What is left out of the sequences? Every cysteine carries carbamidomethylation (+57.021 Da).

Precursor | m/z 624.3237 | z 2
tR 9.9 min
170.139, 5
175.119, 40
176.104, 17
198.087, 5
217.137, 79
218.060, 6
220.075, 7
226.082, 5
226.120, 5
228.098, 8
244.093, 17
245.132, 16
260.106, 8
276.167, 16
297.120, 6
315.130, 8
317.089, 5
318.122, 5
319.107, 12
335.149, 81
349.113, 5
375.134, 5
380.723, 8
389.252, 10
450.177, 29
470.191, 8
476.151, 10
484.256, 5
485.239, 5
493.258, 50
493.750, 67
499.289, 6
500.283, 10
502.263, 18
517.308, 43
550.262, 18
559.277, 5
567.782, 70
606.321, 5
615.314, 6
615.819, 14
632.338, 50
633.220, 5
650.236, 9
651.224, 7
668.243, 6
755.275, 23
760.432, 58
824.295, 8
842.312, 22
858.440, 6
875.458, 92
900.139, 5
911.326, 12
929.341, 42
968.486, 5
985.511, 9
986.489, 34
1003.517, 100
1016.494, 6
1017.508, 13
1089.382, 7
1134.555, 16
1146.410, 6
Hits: {"LMQDKDQLTR": "near certain"}
Calculated monoisotopic mass: 1246.6340 Da
Intensity explained: 64%
Cleavages seen: 9 of 9
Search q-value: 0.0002
Source protein: Tektin (TEKT5, M3YT93)
Location: 126-135
Fragment assignments:
175.12 y1
217.14 a2
244.09 internal-QD
245.13 b2
260.11 internal-MQ
276.17 y2
375.13 internal-MQD
380.72 y6^2
389.25 y3
493.26 y8-18^2
493.75 y8-17^2
500.28 y4-17
502.26 y8^2
517.31 y4
567.78 y9^2
615.31 prec-18^2
632.34 y5
760.43 y6
858.44 y7-17
875.46 y7
985.51 y8-18
986.49 y8-17
1003.52 y8
1134.56 y9

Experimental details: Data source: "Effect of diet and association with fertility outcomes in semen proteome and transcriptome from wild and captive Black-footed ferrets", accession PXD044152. Sample species: Mustela nigripes. Experimental condition: material: semen (pooled by diet group); method: C18 nanoLC 60 min, Orbitrap Exploris 480, data-dependent acquisition. Enzyme: trypsin.